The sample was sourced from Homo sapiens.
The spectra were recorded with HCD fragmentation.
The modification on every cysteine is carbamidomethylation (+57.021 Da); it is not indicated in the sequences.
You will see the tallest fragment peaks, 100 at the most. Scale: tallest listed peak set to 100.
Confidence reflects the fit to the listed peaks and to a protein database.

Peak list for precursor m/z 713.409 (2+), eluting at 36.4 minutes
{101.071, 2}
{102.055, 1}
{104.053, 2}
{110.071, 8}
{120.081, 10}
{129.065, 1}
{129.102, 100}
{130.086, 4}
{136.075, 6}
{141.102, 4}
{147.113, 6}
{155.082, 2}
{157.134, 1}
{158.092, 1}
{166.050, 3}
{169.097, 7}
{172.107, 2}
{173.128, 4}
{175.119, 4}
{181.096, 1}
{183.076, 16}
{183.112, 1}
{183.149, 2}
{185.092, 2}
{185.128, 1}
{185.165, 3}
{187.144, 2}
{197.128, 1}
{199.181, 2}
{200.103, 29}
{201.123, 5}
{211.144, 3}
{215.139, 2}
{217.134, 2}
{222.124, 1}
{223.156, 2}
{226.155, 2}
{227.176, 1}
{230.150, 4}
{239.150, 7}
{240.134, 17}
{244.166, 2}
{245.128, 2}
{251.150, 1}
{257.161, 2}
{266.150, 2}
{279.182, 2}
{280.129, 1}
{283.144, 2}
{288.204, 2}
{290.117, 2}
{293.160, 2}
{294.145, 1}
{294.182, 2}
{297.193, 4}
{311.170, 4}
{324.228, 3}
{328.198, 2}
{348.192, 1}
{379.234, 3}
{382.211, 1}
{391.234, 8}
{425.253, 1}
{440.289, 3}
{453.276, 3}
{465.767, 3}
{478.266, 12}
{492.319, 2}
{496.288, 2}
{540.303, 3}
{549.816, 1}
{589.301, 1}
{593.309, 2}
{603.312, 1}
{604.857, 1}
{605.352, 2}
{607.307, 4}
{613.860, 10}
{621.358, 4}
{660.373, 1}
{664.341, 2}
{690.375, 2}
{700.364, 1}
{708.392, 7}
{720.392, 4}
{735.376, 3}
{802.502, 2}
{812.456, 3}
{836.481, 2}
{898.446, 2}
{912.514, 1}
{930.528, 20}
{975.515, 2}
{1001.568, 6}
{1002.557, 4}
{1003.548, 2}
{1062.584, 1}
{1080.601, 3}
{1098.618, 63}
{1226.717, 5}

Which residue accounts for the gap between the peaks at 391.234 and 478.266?
Subtraction gives 87.032, which matches the residue mass of serine (S) (87.032).

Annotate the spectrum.
101.071 imm(Q), 102.055 imm(E), 120.081 imm(F), 129.102 y1-18, 130.086 y1-17, 141.102 internal PA-28, 147.113 y1, 169.097 internal PA, 172.107 a2, 183.076 b2-17, 183.149 internal PL-28, 185.092 internal SP, 199.181 internal LL-28, 200.103 b2, 211.144 internal PL, 217.134 internal PF-28, 226.155 internal KP, 227.176 internal LL, 245.128 internal PF, 257.161 internal QK, 266.150 internal PAP, 294.182 y2, 297.193 internal KPA, 311.170 b3-17, 324.228 internal PLL, 328.198 b3, 379.234 internal PAPL, 391.234 y3, 425.253 b4, 465.767 y8^2, 478.266 y4, 492.319 internal PAPLL, 496.288 b5, 540.303 internal PLLES, 549.816 y10^2, 589.301 y5-18, 604.857 y11-18^2, 605.352 y11-17^2, 607.307 y5, 613.860 y11^2, 621.358 internal PAPLLE, 720.392 y6, 912.514 y8-18, 930.528 y8, 1001.568 y9, 1080.601 y10-18, 1098.618 y10, 1226.717 y11

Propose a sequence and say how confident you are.
- AQKPAPLLESPFK | 99%

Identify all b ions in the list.
b2, b3, b4 and b5.

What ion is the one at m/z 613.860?
The peak at m/z 613.860 belongs to y11^2, i.e. the last 11 residues (KPAPLLESPFK), charge 2+.

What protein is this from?
AP-3 complex subunit beta-1 (AP3B1, O00203), residues 600 to 612.